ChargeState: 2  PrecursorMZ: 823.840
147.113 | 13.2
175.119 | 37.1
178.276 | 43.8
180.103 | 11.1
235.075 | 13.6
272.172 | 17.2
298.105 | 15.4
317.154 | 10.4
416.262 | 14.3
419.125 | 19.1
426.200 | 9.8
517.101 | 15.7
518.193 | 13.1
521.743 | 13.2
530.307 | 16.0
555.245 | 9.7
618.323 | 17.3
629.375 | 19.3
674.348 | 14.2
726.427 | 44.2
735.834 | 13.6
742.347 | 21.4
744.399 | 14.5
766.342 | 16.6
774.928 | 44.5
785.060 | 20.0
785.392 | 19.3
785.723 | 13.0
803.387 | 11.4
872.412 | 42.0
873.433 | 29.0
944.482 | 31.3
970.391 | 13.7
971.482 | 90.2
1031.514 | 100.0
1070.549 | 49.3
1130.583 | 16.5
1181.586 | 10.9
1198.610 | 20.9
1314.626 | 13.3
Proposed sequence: SM[Oxidation]S[Phospho]DVSAEDVQNLR
Confidence: fairly confident, 95%
Elemental formula: C61H104N19O30PS
Calculated monoisotopic mass: 1645.6655 Da
Measured neutral mass: 1645.665 Da
Order taken from the database: S1-M2, S3-D4, A7-E8, Q11-L13
Interpreted peaks: y9 1031.514, y1 175.119, y8 944.482, y5 629.375, b4-H3PO4 419.125, y10 1130.583, y4 530.307, b4 517.101, y6 744.399, b2 235.075, y12-H3PO4 1314.626, b5-H3PO4 518.193

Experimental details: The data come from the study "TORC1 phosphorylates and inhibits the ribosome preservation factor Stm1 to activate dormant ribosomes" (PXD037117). Organisms in this study: Saccharomyces cerevisiae and Homo sapiens. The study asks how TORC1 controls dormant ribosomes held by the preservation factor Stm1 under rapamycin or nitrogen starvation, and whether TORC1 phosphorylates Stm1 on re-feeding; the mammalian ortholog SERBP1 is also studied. Cells lysed in guanidine HCl, reduced, alkylated with chloroacetamide, trypsin digested, C18 desalted, Fe(III)-IMAC phosphopeptide enrichment; EASY-nLC 1200 C18 nanoLC, Orbitrap Fusion Lumos DDA with HCD and Orbitrap MS2. Instrument | Orbitrap Fusion Lumos.